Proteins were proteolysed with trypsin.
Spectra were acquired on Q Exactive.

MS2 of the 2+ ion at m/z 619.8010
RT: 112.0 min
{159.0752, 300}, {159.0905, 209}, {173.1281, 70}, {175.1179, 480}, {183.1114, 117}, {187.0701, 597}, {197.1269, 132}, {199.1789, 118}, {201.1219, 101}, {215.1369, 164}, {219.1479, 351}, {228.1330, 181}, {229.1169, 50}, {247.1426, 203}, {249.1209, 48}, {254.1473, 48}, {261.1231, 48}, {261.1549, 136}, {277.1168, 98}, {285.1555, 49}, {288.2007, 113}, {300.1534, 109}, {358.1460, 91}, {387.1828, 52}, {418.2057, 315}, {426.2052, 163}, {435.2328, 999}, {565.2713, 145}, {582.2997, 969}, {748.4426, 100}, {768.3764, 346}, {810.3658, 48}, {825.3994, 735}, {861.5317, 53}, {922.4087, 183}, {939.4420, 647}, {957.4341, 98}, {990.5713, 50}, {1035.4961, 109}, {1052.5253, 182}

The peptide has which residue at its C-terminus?
Arginine, symbol R.

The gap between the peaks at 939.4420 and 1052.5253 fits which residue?
A gap of 113.0833 fits leucine or isoleucine (L/I), residue mass 113.0841.

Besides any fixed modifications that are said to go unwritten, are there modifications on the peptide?
No reportable modification.

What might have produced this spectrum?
{"GELNGWFPYR": "secure, 99%"}

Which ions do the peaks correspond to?
435.2328 (y(3)); 582.2997 (y(4)); 825.3994 (y(6)); 939.4420 (y(7)); 187.0701 (b(2)); 175.1179 (y(1)); 768.3764 (y(5)); 418.2057 (y(3)-NH3); 159.0752 (a(2)); 159.0905 (immonium W); 922.4087 (y(7)-NH3); 1052.5253 (y(8)); 228.1330 (int(LN)); 565.2713 (y(4)-NH3); 300.1534 (b(3)); 1035.4961 (y(8)-NH3); 358.1460 (int(NGW)); 285.1555 (int(LNG)); 261.1231 (int(PY))

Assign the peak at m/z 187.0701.
The peak at m/z 187.0701 comes from b(2), that is, the first 2 residues (GE), charge 1+.

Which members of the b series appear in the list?
b2 and b3.

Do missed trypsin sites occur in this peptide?
Zero missed sites.

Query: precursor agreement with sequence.
The m/z should be 619.8013 in theory, so the error is -0.5 ppm.